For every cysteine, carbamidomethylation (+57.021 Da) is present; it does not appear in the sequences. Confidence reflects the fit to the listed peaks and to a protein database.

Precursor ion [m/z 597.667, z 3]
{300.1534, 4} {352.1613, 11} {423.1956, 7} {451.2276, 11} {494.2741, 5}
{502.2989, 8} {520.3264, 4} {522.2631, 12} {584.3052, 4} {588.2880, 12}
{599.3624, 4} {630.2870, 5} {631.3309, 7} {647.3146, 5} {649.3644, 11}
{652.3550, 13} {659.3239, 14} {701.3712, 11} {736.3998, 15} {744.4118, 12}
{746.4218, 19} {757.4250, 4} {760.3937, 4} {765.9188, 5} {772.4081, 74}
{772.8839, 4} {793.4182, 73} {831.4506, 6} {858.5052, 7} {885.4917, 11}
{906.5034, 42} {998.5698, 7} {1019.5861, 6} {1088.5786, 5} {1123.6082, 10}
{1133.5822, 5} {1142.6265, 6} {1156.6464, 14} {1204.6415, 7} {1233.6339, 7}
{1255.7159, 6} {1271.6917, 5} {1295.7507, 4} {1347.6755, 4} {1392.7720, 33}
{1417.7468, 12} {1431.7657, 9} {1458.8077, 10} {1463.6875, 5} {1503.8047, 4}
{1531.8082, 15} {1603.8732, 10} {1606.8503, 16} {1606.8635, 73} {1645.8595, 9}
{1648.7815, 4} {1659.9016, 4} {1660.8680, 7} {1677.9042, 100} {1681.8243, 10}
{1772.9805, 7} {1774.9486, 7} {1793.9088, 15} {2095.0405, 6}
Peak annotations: {"502.2989": "y4", "649.3644": "y5 +F", "736.3998": "y6 +S", "793.4182": "y7 +G", "906.5034": "y8 +L", "1019.5861": "y9 +I", "1156.6464": "y10 +H", "1255.7159": "y11 +V", "1392.7720": "y12 +H", "746.4218": "y13^2 +V", "1606.8635": "y14 +D", "1677.9042": "y15 +A", "300.1534": "b3 +LAD", "772.4081": "b7", "885.4917": "b8 +I", "998.5698": "b9 +L", "1142.6265": "b11 +GS", "1417.7468": "b13 +FQ", "1531.8082": "b14 +N", "1659.9016": "y15-18", "1660.8680": "y15-17", "1271.6917": "b12-18", "744.4118": "a7", "1503.8047": "a14", "352.1613": "internal DVH", "423.1956": "internal ADVH", "451.2276": "internal DVHV"}
Match: LADVHVHILGSFQNIK (prob. 99%)
Chemical formula: C82H131N23O22 | Calculated mass: 1789.9839 Da | Matched intensity: 68% | Cleavages seen: 14 of 15 | Taxon: Mus musculus | Precursor neutral mass: 1789.979 Da | Stretches of unproven order: I15-K16

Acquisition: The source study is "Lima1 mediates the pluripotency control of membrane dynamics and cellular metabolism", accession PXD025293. The sample was prepared from Mus musculus. Conditions of this sample: treatment: proximity-dependent biotinylation of Lima1 interactors; extract: anti-biotin antibody enrichment of biotinylated peptides. Cleavage enzyme: trypsin. MS used: timsTOF Pro. Fragment peaks have been charge-reduced to 1+ wherever their charge could be determined.